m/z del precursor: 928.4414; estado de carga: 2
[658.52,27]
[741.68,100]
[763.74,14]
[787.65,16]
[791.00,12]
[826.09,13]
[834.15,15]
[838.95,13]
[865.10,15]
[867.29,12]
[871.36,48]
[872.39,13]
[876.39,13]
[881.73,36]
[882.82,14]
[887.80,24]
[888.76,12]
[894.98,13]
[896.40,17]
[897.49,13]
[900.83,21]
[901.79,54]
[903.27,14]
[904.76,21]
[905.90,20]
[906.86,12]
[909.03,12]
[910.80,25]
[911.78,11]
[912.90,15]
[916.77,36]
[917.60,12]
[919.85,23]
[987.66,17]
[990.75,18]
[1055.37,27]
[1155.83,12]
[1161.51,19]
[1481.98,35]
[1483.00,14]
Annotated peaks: 1481.98 is y13; 741.68 is y13 2+; 791.00 is y14 2+ +V; 1483.00 is y13 iso1
Hits:
* QFVPAM[Oxidation]M[Oxidation]DPILGDYAR | 60%
Measured neutral mass: 1854.868 Da

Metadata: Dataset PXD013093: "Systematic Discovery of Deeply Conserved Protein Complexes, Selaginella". Species of origin: Selaginella moellendorffii. Digestion protease: trypsin. Spectrometer: Orbitrap Fusion Lumos. Expect fragment mass errors of up to 0.5 m/z.